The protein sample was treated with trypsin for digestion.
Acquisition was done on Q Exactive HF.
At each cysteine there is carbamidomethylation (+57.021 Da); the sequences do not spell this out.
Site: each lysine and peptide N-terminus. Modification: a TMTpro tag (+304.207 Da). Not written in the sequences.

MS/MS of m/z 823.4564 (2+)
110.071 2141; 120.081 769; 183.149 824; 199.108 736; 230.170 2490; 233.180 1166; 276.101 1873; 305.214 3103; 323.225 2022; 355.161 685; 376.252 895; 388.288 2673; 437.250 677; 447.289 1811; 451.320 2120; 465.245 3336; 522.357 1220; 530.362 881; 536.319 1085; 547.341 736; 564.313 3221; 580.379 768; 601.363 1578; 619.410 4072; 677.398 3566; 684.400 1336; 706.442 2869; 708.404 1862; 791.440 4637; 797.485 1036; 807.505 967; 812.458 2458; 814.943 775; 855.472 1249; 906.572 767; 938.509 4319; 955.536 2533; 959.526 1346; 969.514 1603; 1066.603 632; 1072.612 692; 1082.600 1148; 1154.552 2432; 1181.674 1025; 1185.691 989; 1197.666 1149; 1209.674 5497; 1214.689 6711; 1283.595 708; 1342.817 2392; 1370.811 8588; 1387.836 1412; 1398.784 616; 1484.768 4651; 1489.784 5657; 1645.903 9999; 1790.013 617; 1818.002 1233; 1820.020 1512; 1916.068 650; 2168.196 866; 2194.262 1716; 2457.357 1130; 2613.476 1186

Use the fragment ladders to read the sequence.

For precursor m/z 823.4564 and charge 2+: neutral mass 1644.898 Da.

y series | from C-terminus | start H2O + H+ (19.018):
y2 276.101: +257.083 = a gap, perhaps C(+57.02) + P, or E + Q
y3 708.404: +432.303 = K(+304.21)
y4 855.472: +147.068 = F
y5 969.514: +114.042 = N
y6 1082.600: +113.086 = L/I
y7 1181.674: +99.074 = V
Gap from the last y ion to MH+: 464.23 = C(+57.02) with the terminal +304.21

Take a proton (1.007) as the start and read the b series from the N-terminus:
b1 465.245: +464.238 = C(+57.02) with the terminal +304.21
b2 564.313: +99.068 = V
b3 677.398: +113.085 = L/I
b4 791.440: +114.042 = N
b5 938.509: +147.069 = F
b6 1370.811: +432.302 = K(+304.21)
Last b ion to whole peptide (MH+, less water): 257.08 = a gap, perhaps C(+57.02) + P, or E + Q

Sequence with mass gaps: CVLNFK[257.083]. L is written for L/I.

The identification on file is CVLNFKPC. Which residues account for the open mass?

257.083 Da is PC[Carbamidomethyl], whose residues add up to 257.083.
Total: 1644.898 Da calculated, 1644.898 Da from the precursor.

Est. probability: 99%
Fragment assignments: [(120.081, "immonium F"), (276.101, "y2"), (305.214, "tag ion"), (437.250, "a1"), (465.245, "b1"), (536.319, "a2"), (564.313, "b2"), (677.398, "b3"), (708.404, "y3"), (791.440, "b4"), (807.505, "LNFK internal"), (814.943, "precursor-NH3++"), (855.472, "y4"), (938.509, "b5"), (969.514, "y5"), (1082.600, "y6"), (1181.674, "y7"), (1342.817, "a6"), (1370.811, "b6"), (1645.903, "precursor")]